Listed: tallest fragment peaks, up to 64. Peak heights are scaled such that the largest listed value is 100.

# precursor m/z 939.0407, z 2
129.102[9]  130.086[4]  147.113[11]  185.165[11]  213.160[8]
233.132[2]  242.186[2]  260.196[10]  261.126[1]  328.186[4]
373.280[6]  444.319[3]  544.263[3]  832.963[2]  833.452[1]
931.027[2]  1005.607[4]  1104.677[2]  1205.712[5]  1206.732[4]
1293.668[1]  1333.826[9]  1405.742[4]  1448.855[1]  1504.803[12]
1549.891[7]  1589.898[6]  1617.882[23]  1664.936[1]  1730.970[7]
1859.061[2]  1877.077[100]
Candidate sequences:
  VLDTDKTVYRELALIK (99%)
Formula: C85H145N21O26
Theoretical neutral mass: 1876.0670 Da
Share of listed intensity explained: 93%
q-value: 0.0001
Protein: Acetolactate synthase small subunit (ilvH, A0A060HPD7)
Species: Nitrososphaera viennensis
Neutral mass: 1876.067 Da
Order not shown by the fragments: V1-L2, Y9-L12
Annotated peaks: y1-H2O = 129.10, y1-NH3 = 130.09, y1 = 147.11, a2 = 185.17, b2 = 213.16, y2-H2O = 242.19, y2 = 260.20, b3 = 328.19, y3 = 373.28, y4 = 444.32, b5 = 544.26, y14++ = 832.96, y8 = 1005.61, y9 = 1104.68, y10 = 1205.71, y11 = 1333.83, y12 = 1448.86, b13 = 1504.80, y13 = 1549.89, a14 = 1589.90, b14 = 1617.88, y14 = 1664.94, b15 = 1730.97, parent = 1877.08

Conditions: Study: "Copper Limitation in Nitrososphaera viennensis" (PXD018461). Origin (species): Nitrososphaera viennensis EN76. Recorded for this sample: strain: EN76; material: cells; treatment: copper limitation (TETA chelator); time: 13 days; extract: TRIzol protein extract. The digesting enzyme was trypsin. Spectra were acquired on Q Exactive Plus. Note that fragments of known charge are reported as if singly charged.